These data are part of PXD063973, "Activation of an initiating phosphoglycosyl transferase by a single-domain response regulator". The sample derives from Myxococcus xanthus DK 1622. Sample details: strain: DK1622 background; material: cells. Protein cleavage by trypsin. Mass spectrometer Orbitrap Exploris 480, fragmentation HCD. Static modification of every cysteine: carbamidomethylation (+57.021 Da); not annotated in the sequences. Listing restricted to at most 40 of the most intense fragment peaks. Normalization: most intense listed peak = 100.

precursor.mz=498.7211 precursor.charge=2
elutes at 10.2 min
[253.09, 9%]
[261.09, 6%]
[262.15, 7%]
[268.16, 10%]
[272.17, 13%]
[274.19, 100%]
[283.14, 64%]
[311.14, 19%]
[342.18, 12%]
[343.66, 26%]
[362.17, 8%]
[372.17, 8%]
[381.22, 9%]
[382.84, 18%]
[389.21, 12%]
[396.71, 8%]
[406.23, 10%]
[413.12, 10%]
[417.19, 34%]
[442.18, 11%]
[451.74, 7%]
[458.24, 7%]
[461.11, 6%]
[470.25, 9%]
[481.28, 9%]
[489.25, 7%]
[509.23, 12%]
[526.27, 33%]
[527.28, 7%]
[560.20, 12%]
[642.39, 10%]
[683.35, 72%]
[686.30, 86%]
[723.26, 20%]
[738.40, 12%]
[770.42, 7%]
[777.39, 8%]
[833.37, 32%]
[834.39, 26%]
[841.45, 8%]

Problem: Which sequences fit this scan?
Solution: YFCHDVR
Confidence: 0.99

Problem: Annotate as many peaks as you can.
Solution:
253.09  HD internal
274.19  y2
283.14  a2
311.14  b2
343.66  y5++
389.21  y3
413.12  CHD internal
417.19  y6++
526.27  y4
560.20  FCHD internal
686.30  y5
723.26  b5
833.37  y6

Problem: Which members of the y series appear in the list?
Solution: y2, y3, y4, y5 and y6.

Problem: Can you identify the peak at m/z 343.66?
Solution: m/z 343.66 represents y5++, namely the last 5 residues (CHDVR), charge 2+.

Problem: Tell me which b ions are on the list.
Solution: b2 and b5.

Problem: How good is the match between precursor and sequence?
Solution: The m/z calculates to 498.7214, so the error is -0.7 ppm.